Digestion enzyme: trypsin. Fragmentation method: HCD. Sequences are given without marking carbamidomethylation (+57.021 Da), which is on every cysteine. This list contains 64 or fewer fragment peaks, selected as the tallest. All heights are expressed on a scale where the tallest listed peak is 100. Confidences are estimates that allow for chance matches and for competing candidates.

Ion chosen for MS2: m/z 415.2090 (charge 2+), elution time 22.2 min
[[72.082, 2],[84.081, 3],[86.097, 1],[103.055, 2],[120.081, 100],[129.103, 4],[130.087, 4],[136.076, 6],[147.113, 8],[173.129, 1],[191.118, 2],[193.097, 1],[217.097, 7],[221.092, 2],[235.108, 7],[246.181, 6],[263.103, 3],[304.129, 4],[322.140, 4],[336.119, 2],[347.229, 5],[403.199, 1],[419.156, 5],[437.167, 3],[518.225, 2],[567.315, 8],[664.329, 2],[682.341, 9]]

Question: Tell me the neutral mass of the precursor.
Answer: 828.403 Da, the result of (m/z minus 1.00728) times 2.

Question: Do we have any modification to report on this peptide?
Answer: No reportable modification.

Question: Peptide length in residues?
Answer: A total of 7 residues.

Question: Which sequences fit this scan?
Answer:
1. FDGYTVK	confident, 99%

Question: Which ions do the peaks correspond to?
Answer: immonium F (120.08), y6 (682.34), y5 (567.32), y1 (147.11), a2 (235.11), immonium Y (136.08), y2 (246.18), y3 (347.23), internal-GYT (322.14), y1-H2O (129.10), y1-NH3 (130.09), internal-GYT-H2O (304.13), internal-DGYT (437.17), immonium K-NH3 (84.08), b2 (263.10), internal-DGY (336.12), immonium V (72.08), internal-GY (221.09), y6-H2O (664.33), internal-GY-CO (193.10)

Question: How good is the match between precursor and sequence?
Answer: Calc. m/z 415.2082, error +2.0 ppm.

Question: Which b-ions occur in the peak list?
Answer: b2.